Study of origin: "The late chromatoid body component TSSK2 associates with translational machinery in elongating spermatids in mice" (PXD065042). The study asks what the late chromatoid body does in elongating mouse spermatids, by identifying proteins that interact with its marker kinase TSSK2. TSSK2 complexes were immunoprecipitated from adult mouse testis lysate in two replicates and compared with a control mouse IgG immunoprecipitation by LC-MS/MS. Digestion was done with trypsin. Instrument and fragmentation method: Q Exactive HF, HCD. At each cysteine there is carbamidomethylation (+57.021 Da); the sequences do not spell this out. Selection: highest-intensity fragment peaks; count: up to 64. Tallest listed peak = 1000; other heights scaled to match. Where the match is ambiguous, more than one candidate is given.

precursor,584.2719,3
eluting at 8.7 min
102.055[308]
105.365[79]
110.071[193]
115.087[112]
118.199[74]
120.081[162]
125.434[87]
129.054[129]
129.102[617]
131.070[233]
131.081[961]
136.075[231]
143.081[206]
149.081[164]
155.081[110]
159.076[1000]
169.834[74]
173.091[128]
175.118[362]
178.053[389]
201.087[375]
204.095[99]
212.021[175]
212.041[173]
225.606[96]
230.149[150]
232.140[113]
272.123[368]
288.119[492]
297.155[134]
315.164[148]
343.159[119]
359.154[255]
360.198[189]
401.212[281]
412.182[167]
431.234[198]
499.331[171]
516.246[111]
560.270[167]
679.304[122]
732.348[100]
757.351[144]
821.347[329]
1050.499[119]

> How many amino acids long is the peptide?
Its length is 18 residues.

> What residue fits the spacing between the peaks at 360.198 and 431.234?
The spacing of 71.036 matches alanine (A), whose residue mass is 71.037.

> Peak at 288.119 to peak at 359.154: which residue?
For a gap of 71.035, the match is alanine (A), with residue mass 71.037.

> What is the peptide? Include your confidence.
SAEAAAEATKNM(+15.99)EAGAGR - confident

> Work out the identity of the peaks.
102.055 (imm(E)), 115.087 (int AA-CO), 131.081 (a2+), 143.081 (int AA), 155.081 (int AT-H2O), 159.076 (b2+), 173.091 (int AT), 175.118 (y1+), 201.087 (int AE), 230.149 (int TK), 232.140 (y2+), 272.123 (int AEA), 288.119 (b3+), 343.159 (int AEAA), 359.154 (b4+), 360.198 (y4+), 412.182 (b5-H2O+), 431.234 (y5+), 560.270 (y6+), 732.348 (y15++), 821.347 (y8+), 1050.499 (y10+)

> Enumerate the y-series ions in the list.
y1, y2, y4, y5, y6, y8, y10 and y15.

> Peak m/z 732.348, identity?
Assignment for m/z 732.348: y15++, i.e. the last 15 residues (AAAEATKNMEAGAGR), charge 2+.

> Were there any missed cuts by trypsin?
Uncut after K10; total 1.

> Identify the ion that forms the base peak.
m/z 159.076 corresponds to b2+, i.e. the first 2 residues (SA), charge 1+.